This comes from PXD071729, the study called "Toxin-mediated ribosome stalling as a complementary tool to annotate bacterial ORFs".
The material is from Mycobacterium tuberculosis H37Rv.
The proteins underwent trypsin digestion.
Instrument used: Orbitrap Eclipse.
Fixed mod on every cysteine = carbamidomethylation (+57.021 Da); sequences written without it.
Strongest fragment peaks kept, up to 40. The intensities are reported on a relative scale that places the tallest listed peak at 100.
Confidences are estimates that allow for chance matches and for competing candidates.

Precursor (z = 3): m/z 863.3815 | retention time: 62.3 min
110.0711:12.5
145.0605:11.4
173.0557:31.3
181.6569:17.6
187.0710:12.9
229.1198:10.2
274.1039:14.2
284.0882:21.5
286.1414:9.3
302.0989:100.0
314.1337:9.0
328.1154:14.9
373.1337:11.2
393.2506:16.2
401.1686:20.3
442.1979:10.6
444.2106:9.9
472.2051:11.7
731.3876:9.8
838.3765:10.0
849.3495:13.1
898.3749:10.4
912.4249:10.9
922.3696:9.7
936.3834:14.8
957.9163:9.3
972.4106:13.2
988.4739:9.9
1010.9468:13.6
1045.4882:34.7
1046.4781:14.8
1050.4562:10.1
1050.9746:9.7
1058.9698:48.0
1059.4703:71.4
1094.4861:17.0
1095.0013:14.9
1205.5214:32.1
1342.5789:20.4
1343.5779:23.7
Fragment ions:
110.0711	imm(H)
145.0605	a2
173.0557	b2
187.0710	internal-GE
229.1198	internal-EV
274.1039	a3
284.0882	b3-H2O
286.1414	internal-GEV
302.0989	b3
314.1337	internal-PSE
393.2506	y3
401.1686	b4
444.2106	a5
472.2051	b5
731.3876	y7
838.3765	y15^2
957.9163	y17-H2O^2
988.4739	y9
1045.4882	y10
1050.4562	y19-NH3^2
1058.9698	y19^2
1059.4703	y19^2 M+1
1094.4861	y20^2
1205.5214	y11
1342.5789	y12
1343.5779	y12 M+1
Likeliest peptide: DGEVAPSEQGYLHCGPCGSGHFVK (0.99)
Mods: only the fixed ones
Calculated monoisotopic mass: 2587.1220 Da
Precursor mass error: +0.3 ppm
Protein match: Probable 6-phosphogluconate dehydrogenase,decarboxylating Gnd2 (gnd2, O06574)
Position in protein: 167-190
Organism: Mycobacterium tuberculosis
Measured neutral mass: 2587.123 Da